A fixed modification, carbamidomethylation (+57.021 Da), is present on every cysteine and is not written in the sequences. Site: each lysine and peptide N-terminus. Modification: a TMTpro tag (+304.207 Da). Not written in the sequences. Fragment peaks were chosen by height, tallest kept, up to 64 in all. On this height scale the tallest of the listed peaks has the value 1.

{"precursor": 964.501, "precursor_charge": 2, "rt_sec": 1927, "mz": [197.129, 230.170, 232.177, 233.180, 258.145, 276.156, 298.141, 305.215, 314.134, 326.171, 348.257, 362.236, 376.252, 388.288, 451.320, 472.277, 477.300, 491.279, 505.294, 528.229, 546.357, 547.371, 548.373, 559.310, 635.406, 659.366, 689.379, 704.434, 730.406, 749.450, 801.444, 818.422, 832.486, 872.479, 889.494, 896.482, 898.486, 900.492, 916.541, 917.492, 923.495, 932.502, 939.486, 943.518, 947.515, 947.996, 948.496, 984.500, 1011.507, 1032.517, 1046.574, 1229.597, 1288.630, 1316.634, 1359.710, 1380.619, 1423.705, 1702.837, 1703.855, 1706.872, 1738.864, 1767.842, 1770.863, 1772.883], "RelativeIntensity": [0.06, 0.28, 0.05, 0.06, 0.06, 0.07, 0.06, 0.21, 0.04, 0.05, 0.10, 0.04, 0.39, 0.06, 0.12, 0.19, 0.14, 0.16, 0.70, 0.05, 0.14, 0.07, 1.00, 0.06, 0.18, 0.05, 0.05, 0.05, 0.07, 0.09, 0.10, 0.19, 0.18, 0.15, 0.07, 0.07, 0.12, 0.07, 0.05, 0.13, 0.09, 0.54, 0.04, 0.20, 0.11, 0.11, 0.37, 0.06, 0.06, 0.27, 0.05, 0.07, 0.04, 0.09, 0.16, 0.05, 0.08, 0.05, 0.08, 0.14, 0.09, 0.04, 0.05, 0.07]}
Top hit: AEPSEVDM(ox)NSPK
Probability correct: 99%
Elemental formula: C69[13C]14H136N16[15N]4O29S | Intensity explained: 60% | Bond coverage: 10 of 11 | Protein: Nucleolar RNA helicase 2 (DDX21, Q9NR30) | Protein positions: 62-73 | Precursor neutral mass: 1926.987 Da | Order not shown by the fragments: P3-S4
Peak labels:
305.22	tag ion
314.13	EPS internal
348.26	a1
376.25	b1
451.32	y1
477.30	a2
505.29	b2
528.23	PSEVD internal
548.37	y2
635.41	y3
689.38	b4
749.45	y4
818.42	b5
832.49	y5-CH4SO
889.49	a6
896.48	y5
917.49	b6
932.50	parent-CH4SO(2+)
947.52	y6-CH4SO
1011.51	y6
1032.52	b7
1046.57	y7-CH4SO
1229.60	b9-CH4SO
1316.63	b10-CH4SO
1359.71	y10-CH4SO
1380.62	b10
1423.71	y10

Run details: The sample: organism: Homo sapiens; influenza A virus; strain: A549; material: cells; fraction: F14. The peptides result from digestion with trypsin. Fragmentation used: HCD.